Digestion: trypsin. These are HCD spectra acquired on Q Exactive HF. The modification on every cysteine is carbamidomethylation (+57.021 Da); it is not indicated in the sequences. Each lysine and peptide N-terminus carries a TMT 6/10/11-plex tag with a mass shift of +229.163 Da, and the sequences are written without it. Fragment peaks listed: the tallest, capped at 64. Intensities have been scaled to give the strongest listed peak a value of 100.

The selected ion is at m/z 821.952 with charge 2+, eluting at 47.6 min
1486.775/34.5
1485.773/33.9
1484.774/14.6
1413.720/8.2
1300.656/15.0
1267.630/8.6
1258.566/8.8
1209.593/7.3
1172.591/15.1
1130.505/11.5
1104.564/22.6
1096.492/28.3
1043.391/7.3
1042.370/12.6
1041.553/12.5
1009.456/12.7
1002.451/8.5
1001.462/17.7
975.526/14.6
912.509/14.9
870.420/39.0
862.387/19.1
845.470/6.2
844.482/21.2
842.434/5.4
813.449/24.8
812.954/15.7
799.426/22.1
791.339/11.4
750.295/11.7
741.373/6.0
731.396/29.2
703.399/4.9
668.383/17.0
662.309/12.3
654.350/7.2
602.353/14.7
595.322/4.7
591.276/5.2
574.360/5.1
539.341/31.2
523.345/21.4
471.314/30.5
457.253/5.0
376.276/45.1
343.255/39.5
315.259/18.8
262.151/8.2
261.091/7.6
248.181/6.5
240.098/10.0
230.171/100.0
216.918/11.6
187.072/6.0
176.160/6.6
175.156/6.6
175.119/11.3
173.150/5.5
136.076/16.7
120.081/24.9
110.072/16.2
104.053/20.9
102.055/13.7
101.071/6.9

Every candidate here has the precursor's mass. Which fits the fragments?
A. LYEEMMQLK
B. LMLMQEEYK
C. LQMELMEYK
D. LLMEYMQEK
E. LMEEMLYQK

C, LQMELMEYK.

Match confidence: 99%
Marked peaks: 376.276 (y1 +K) | 539.341 (y2 +Y) | 668.383 (y3 +E) | 799.426 (y4 +M) | 912.509 (y5 +L) | 1041.553 (y6 +E) | 1172.591 (y7 +M) | 1300.656 (y8 +Q) | 343.255 (b1 +L) | 471.314 (b2 +Q) | 602.353 (b3 +M) | 731.396 (b4 +E) | 844.482 (b5 +L) | 975.526 (b6 +M) | 1104.564 (b7 +E) | 1267.630 (b8 +Y) | 315.259 (a1) | 574.360 (a3) | 703.399 (a4) | 812.954 (precursor-18^2+) | 261.091 (ME internal) | 101.071 (imm. Q) | 102.055 (imm. E) | 104.053 (imm. M) | 136.076 (imm. Y) | 230.171 (intact tag) | 813.449 (precursor-18^2+ iso1)